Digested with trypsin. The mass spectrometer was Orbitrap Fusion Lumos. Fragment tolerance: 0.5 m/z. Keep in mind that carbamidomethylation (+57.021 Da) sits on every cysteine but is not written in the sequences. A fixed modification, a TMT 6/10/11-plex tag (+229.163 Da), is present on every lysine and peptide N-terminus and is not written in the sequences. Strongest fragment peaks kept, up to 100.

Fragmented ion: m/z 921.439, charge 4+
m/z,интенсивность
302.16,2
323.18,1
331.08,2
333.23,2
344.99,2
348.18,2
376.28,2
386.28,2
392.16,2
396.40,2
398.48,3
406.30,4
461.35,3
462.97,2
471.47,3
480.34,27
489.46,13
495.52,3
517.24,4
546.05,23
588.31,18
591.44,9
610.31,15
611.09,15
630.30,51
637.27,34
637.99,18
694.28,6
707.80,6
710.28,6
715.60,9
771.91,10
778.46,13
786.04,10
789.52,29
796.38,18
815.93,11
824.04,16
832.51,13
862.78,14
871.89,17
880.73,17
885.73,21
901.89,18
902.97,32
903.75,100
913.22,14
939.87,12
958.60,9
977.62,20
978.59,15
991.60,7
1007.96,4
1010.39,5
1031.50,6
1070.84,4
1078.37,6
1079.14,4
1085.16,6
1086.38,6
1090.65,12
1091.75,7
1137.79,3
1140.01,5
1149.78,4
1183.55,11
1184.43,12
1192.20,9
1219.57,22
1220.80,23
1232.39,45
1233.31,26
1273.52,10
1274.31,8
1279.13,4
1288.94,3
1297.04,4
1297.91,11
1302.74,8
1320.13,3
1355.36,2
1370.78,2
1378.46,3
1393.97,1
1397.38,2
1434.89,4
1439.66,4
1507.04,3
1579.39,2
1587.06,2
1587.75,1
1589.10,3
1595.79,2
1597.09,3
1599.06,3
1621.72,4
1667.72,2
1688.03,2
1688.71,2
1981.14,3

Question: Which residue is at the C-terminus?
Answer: Residue: phenylalanine (F).

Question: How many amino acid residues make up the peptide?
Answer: The peptide has 28 residues.

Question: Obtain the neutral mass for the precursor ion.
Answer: 3681.727 Da, the result of (m/z minus 1.00728) times 4.

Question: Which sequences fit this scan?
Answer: TVSIPSYIEPEDDYDDVEIPANTEKAS[Phospho]F
Match confidence: highly likely, 90%
Other possibilities: TVSIPSYIEPEDDYDDVEIPANT[Phospho]EKASF - less likely, 5%

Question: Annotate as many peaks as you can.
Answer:
* 331.08 = b1
* 489.46 = b7++ or a3
* 517.24 = b3
* 588.31 = y9-H3PO4++
* 610.31 = b9++
* 630.30 = b4
* 637.27 = y9++
* 796.38 = b6-H2O
* 977.62 = b15++ or b7
* 1078.37 = y8-H3PO4
* 1090.65 = b8
* 1091.75 = b8 M+1
* 1140.01 = b18-H2O++
* 1183.55 = y19-H3PO4++
* 1184.43 = y18++
* 1219.57 = b9
* 1232.39 = y19++
* 1273.52 = y9
* 1297.04 = y20++
* 1397.38 = b23++

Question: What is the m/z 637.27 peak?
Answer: The ion observed at m/z 637.27 is y9++. It represents the last 9 residues (PANTEKASF), charge 2+.